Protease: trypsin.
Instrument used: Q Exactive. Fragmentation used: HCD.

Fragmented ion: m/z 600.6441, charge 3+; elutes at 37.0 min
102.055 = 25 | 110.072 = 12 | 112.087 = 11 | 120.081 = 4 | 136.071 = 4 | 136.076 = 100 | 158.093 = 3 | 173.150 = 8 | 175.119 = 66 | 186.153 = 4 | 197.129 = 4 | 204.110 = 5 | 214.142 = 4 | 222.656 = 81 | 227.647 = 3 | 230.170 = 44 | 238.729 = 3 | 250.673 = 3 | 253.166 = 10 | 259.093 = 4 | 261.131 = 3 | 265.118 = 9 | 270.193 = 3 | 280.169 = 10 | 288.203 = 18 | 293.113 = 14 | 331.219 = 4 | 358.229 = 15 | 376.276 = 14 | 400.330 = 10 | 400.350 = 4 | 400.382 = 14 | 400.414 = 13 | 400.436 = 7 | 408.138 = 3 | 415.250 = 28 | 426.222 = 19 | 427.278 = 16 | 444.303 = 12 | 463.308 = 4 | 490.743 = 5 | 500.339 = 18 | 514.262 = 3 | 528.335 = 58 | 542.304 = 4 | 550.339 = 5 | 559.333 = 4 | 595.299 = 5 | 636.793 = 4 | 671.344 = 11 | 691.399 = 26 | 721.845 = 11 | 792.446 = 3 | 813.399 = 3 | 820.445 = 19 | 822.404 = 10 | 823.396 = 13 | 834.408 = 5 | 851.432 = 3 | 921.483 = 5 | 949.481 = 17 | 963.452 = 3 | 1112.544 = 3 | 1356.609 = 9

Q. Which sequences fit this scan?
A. [TMT6plex]-QGIYEEYEDIRR [very strong]

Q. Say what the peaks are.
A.
mz,ion
102.06,immonium E
112.09,immonium R-17
136.08,immonium Y
158.09,y1-17
175.12,y1
214.14,y3-17^2
222.66,y3^2
230.17,tag ion
259.09,int(EE)
265.12,int(YE-28)
270.19,int(IR)
280.17,y4^2
293.11,int(YE)
331.22,y2
358.23,b1
408.14,int(YED)
415.25,b2
426.22,y6^2
427.28,y3-17
444.30,y3
490.74,y7^2
500.34,a3
514.26,int(EDIR)
528.34,b3
542.30,y4-17
559.33,y4
636.79,y9^2
671.34,y5-17
691.40,b4
721.85,y11^2
792.45,a5
813.40,b11^2
820.45,b5
834.41,y6-17
851.43,y6
921.48,a6
949.48,b6
963.45,y7-17
1112.54,b7
1356.61,b9